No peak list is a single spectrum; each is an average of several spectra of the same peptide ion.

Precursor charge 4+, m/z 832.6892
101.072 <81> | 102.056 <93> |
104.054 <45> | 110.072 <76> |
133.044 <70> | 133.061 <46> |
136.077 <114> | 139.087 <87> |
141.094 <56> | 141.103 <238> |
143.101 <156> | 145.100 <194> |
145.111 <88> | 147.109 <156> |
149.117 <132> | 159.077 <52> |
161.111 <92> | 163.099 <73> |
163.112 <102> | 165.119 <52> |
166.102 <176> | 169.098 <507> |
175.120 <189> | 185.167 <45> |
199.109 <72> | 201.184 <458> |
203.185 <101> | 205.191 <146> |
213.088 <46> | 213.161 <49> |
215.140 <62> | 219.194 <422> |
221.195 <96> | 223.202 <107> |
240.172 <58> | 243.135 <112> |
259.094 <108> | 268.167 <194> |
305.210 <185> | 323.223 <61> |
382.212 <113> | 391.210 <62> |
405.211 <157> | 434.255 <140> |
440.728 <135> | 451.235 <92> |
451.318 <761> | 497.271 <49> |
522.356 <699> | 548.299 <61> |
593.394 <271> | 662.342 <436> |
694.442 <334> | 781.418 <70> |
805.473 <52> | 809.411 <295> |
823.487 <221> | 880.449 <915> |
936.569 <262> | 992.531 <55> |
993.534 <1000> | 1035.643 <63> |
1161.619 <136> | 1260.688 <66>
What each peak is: [(451.32, "y1"), (522.36, "y2"), (593.39, "y3"), (694.44, "y4"), (823.49, "y5"), (936.57, "y6"), (1035.64, "y7"), (434.26, "b1"), (548.30, "b2"), (662.34, "b3"), (809.41, "b4"), (880.45, "b5"), (993.53, "b6"), (1161.62, "b8"), (1260.69, "b9"), (805.47, "y5-H2O"), (781.42, "a4"), (141.10, "int(PA-CO)"), (159.08, "int(GT)"), (169.10, "int(PA)"), (185.17, "int(VL-CO)"), (213.16, "int(VL)"), (215.14, "int(LE-CO)"), (243.14, "int(LE)"), (268.17, "int(PAV)"), (382.21, "int(PAVN)"), (102.06, "immonium E"), (133.04, "immonium C(cam)"), (305.21, "whole tag")]
Candidate peptides:
1. (+304.21)-ENNFALPAVNC(+57.02)VGTDSIN(+0.98)AVLETAAK(+304.21)	weak
2. (+304.21)-ENNFALPAVN(+0.98)C(+57.02)VGTDSINAVLETAAK(+304.21)	weak

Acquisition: The specimen is from Escherichia coli. Fragmentation was done with HCD.